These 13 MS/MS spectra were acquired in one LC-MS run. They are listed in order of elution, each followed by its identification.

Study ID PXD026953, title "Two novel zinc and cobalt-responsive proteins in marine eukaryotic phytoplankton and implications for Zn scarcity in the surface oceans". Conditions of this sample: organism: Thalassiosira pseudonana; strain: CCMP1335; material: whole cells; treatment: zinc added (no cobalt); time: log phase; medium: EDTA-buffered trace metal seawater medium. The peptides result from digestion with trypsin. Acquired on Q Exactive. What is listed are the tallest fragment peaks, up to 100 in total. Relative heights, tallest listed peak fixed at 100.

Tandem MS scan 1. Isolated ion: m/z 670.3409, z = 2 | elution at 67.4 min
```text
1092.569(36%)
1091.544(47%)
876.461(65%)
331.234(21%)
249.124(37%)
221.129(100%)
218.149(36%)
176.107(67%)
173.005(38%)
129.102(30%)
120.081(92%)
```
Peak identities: 218.149 (y2 +AK) | 331.234 (y3 +I) | 876.461 (y8) | 1091.544 (y10 +SQ) | 249.124 (b2 +FT) | 129.102 (y1-H2O) | 221.129 (a2) | 120.081 (Imm-F)
Putative IDs:
  FTSQTDTEVIAK: 90%
Modified residues: none

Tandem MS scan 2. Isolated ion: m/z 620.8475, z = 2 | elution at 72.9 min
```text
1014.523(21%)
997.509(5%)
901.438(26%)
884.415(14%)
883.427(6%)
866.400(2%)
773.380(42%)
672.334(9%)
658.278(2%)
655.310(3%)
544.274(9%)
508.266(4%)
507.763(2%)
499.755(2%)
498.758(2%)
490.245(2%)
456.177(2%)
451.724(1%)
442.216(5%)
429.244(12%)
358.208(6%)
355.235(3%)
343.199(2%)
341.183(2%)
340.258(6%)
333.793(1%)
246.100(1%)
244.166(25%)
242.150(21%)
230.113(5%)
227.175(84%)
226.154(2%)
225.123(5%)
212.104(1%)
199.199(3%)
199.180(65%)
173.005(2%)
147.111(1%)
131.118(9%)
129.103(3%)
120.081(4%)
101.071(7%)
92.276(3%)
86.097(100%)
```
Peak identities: 147.111 (y1 +K) | 244.166 (y2 +P) | 358.208 (y3 +N) | 429.244 (y4 +A) | 544.274 (y5 +D) | 672.334 (y6 +Q) | 773.380 (y7 +T) | 901.438 (y8 +Q) | 1014.523 (y9 +I) | 507.763 (y9^2) | 227.175 (b2 +LL) | 340.258 (b3 +I) | 129.103 (y1-H2O) | 226.154 (y2-H2O) | 341.183 (y3-NH3) | 655.310 (y6-NH3) | 883.427 (y8-H2O) | 884.415 (y8-NH3) | 442.216 (y8-H2O^2) | 498.758 (y9-H2O^2) | 199.180 (a2) | 212.104 (NP internal) | 230.113 (QT internal) | 242.150 (IQ internal) | 343.199 (IQT internal) | 355.235 (LIQ internal) | 86.097 (Imm-L/I) | 101.071 (Imm-Q)
Putative IDs:
  LLIQTQDANPK: 99%
Modified residues: none

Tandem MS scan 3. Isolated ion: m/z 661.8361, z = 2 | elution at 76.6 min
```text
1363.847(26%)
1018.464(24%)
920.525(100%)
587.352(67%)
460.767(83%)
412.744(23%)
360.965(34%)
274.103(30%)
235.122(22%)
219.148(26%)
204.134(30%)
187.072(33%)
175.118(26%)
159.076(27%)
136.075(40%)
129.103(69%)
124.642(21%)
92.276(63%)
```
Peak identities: 175.118 (y1 +R) | 587.352 (y5) | 920.525 (y8 +PHV) | 460.767 (y8^2) | 187.072 (b2 +DA) | 274.103 (b3 +S) | 159.076 (a2)
Putative IDs:
  DASEPHVVEAIR: 90%
Modified residues: none
Protein: RL10, ribosomal protein 10 60S large ribosomal subunit (RL10, B8C3Y3)

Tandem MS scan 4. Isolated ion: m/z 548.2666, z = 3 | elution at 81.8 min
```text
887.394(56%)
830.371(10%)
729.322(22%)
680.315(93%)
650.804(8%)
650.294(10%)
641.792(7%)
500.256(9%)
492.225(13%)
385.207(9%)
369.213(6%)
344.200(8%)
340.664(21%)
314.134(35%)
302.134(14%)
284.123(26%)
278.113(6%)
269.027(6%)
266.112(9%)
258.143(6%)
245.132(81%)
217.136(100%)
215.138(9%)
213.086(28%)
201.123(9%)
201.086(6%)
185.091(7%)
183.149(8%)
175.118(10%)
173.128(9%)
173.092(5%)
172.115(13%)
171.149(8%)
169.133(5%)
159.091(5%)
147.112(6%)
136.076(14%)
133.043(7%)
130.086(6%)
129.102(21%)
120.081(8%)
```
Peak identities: 175.118 (y1 +R) | 500.256 (y4 +SHT) | 729.322 (y7 +GGD) | 830.371 (y8 +T) | 887.394 (y9 +G) | 650.294 (y13^2) | 245.132 (b2 +ML) | 344.200 (b3 +V) | 641.792 (y13-NH3^2) | 217.136 (a2) | 173.128 (TV-CO internal) | 185.091 (PD-CO internal) | 201.123 (TV internal) | 213.086 (PD internal) | 258.143 (TVG internal) | 314.134 (PDT internal)
Putative IDs:
  MLVPDTVGTGGDSHTR: 90%
Modified residues: none

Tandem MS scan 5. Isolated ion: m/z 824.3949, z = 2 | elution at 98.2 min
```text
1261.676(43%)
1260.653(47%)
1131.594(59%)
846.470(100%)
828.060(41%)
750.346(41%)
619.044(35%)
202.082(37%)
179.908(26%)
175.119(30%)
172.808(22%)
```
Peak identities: 175.119 (y1 +R) | 846.470 (y8) | 1131.594 (y11 +GDL) | 1260.653 (y12 +E) | 202.082 (b2 +SN)
Putative IDs:
  SNGEEGDLSVESVAVR: 90%
Modified residues: none
Protein: Mitochondrial glyco protein (THAPSDRAFT_23655, B8C6B4)

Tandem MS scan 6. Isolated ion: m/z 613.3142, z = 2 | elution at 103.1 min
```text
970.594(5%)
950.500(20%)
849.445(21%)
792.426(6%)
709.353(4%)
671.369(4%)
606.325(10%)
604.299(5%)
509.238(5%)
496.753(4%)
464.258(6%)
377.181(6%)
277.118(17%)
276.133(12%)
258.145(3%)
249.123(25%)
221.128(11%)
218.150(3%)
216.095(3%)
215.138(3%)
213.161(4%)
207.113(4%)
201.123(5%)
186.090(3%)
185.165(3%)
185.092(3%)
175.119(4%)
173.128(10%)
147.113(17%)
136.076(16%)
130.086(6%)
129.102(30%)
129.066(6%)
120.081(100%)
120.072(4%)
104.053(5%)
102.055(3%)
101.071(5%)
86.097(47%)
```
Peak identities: 147.113 (y1 +K) | 464.258 (y4 +SMV) | 606.325 (y6 +AA) | 792.426 (y8 +SV) | 849.445 (y9 +G) | 950.500 (y10 +T) | 129.066 (b2 +GA) | 276.133 (b3 +F) | 377.181 (b4 +T) | 129.102 (y1-H2O) | 130.086 (y1-NH3) | 101.071 (a2) | 221.128 (FT-CO internal) | 249.123 (FT internal) | 258.145 (SVA internal) | 104.053 (Imm-M) | 120.081 (Imm-F)
Putative IDs:
  GAFTGSVAASMVK: 99%
Modified residues: none
Protein: Triosephosphate isomerase (TPI3, B8C8U5)

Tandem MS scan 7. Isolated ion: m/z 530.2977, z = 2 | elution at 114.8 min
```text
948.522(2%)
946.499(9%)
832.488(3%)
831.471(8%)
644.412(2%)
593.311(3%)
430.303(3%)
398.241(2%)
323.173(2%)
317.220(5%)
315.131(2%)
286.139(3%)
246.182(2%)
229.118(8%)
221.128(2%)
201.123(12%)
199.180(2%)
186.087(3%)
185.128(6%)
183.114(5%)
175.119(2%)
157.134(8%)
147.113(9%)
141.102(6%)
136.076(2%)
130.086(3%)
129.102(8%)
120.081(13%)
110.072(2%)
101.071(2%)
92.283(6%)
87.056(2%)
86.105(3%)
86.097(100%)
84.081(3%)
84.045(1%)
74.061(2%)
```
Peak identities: 147.113 (y1 +K) | 246.182 (y2 +V) | 317.220 (y3 +A) | 430.303 (y4 +L) | 831.471 (y8) | 946.499 (y9 +D) | 229.118 (b2 +ID) | 286.139 (b3 +G) | 129.102 (y1-H2O) | 130.086 (y1-NH3) | 201.123 (a2) | 157.134 (LA-CO internal) | 185.128 (LA internal) | 398.241 (NVLA internal) | 84.081 (Imm-K-NH3) | 86.097 (Imm-L/I) | 87.056 (Imm-N)
Putative IDs:
  IDGMNVLAVK: 99%
Modified residues: none

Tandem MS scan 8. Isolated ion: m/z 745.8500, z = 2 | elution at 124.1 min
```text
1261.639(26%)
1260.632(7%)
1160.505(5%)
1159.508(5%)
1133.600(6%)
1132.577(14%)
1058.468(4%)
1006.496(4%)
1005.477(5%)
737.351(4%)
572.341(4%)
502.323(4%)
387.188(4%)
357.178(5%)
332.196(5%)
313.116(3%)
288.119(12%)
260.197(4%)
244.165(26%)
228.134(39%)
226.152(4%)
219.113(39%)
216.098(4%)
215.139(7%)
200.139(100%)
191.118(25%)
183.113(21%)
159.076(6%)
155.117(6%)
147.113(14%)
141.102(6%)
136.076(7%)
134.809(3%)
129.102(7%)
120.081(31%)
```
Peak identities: 147.113 (y1 +K) | 244.165 (y2 +P) | 1058.468 (y8) | 1159.508 (y9 +T) | 219.113 (b2 +AF) | 332.196 (b3 +L) | 129.102 (y1-H2O) | 191.118 (a2) | 120.081 (Imm-F) | 136.076 (Imm-Y) | 1160.505 (y9 13C)
Putative IDs:
  AFLTNNM[Oxidation]FYEPK: 90%
Modified residues: oxidation on M7
Protein: Clathrin heavy chain (CHC, B8C8U9)

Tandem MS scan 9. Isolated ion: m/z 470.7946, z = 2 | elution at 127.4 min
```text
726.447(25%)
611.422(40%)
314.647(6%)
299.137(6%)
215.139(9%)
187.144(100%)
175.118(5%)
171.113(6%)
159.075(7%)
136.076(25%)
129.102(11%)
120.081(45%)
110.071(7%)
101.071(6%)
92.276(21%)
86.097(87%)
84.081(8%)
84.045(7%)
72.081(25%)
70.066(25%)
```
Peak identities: 175.118 (y1 +R) | 611.422 (y5) | 726.447 (y6 +D) | 215.139 (b2 +TI) | 187.144 (a2) | 70.066 (Imm-P) | 86.097 (Imm-L/I)
Putative IDs:
  TIDPLLIR: 90%
Modified residues: none
Protein: Uroporphyrinogen decarboxylase (THAPSDRAFT_270346, B8BTK9)

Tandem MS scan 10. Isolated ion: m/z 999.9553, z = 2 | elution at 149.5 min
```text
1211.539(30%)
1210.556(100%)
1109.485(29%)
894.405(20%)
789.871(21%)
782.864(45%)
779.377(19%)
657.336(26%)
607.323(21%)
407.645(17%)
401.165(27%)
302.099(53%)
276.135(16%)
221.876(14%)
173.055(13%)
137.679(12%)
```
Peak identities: 607.323 (y5) | 779.377 (y7 +GD) | 894.405 (y8 +D) | 1109.485 (y10 +SQ) | 1210.556 (y11 +T) | 173.055 (b2 +GD) | 302.099 (b3 +E) | 401.165 (b4 +V) | 276.135 (FQ internal)
Putative IDs:
  GDEVFQLTSQDGDFGVER: 90%
Modified residues: none
Protein: ATP synthase gamma chain, chloroplastic (THAPSDRAFT_40156, B8C0W4)

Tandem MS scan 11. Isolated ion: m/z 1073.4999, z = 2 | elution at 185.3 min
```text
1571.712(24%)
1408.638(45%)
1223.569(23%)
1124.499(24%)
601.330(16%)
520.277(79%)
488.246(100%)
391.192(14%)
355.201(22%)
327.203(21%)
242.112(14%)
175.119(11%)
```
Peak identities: 175.119 (y1 +R) | 391.192 (y3 +TD) | 488.246 (y4 +P) | 601.330 (y5 +L) | 1124.499 (y9) | 1223.569 (y10 +V) | 1408.638 (y12 +GQ) | 1571.712 (y13 +Y)
Putative IDs:
  GLFEQYGQVTDC[Carbamidomethyl]FLPTDR: 90%
Modified residues: carbamidomethylation on C12
Protein: RRM domain-containing protein (THAPSDRAFT_20223, B8CAB9)

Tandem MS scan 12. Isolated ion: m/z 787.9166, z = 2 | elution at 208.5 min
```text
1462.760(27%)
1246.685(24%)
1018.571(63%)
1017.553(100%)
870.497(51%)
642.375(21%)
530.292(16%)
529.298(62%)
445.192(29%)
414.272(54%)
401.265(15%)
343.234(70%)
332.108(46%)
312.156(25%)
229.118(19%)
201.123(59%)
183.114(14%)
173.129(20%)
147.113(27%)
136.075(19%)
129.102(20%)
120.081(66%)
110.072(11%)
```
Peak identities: 147.113 (y1 +K) | 343.234 (y3 +PV) | 414.272 (y4 +A) | 529.298 (y5 +D) | 870.497 (y8 +DLL) | 1017.553 (y9 +F) | 201.123 (b2 +IS) | 445.192 (b4 +ED) | 129.102 (y1-H2O) | 183.114 (b2-H2O) | 312.156 (b3-H2O) | 173.129 (a2) | 229.118 (DL internal) | 332.108 (SED internal) | 120.081 (Imm-F)
Putative IDs:
  ISEDLFDLLDAPVK: 99%
Modified residues: none
Protein: Pyruvate dehydrogenase E1 component subunit beta (THAPSDRAFT_41005, B8C5P9)

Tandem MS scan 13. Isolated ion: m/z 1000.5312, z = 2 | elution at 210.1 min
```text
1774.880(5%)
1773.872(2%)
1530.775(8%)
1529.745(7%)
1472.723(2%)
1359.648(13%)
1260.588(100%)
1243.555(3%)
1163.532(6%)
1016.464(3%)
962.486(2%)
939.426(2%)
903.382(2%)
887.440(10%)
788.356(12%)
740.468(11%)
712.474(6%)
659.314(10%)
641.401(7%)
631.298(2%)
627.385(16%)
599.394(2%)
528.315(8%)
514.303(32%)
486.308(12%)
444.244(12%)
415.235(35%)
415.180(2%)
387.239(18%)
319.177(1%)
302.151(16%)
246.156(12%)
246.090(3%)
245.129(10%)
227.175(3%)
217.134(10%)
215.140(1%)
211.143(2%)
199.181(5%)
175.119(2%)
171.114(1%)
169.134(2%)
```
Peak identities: 175.119 (y1 +R) | 246.156 (y2 +A) | 659.314 (y6) | 788.356 (y7 +E) | 903.382 (y8 +D) | 1016.464 (y9 +L) | 1163.532 (y10 +F) | 1260.588 (y11 +P) | 1359.648 (y12 +V) | 1472.723 (y13 +L) | 1529.745 (y14 +G) | 1773.872 (y16 +PF) | 887.440 (y16^2) | 227.175 (b2 +IL) | 528.315 (b5 +PFG) | 641.401 (b6 +L) | 740.468 (b7 +V) | 1243.555 (y11-NH3) | 199.181 (a2) | 712.474 (a7) | 171.114 (GL internal) | 211.143 (LP internal) | 217.134 (PF-CO internal) | 245.129 (PF internal) | 302.151 (PFG internal) | 415.235 (LPFG internal) | 514.303 (PFGLV internal)
Putative IDs:
  ILPFGLVPFLDEPSNDAR: 99%
Modified residues: none
Protein: WSC domain-containing protein (THAPSDRAFT_25912, B8CGR0)